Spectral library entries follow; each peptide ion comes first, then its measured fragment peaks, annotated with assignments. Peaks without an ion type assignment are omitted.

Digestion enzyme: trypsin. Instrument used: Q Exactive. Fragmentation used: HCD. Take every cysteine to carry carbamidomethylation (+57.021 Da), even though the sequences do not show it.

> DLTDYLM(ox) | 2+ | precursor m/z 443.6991
74.061: 2 (imm(T))
86.097: 35 (imm(L/I))
88.040: 4 (a1)
102.056: 3 (y1-CH4SO)
136.076: 19 (imm(Y))
166.054: 68 (y1)
201.124: 100 (a2)
215.140: 7 (y2-CH4SO)
217.083: 6 (int TD)
229.119: 18 (b2)
251.103: 2 (int DY-CO)
277.156: 3 (int YL)
279.099: 4 (int DY)
279.138: 23 (y2)
330.168: 3 (b3)
380.147: 23 (int TDY)
392.184: 3 (int DYL)
427.185: 4 (b4-H2O)
493.232: 6 (y4-CH4SO)
590.249: 3 (b5-H2O)
594.280: 6 (y5-CH4SO)
Posterior probability: 95%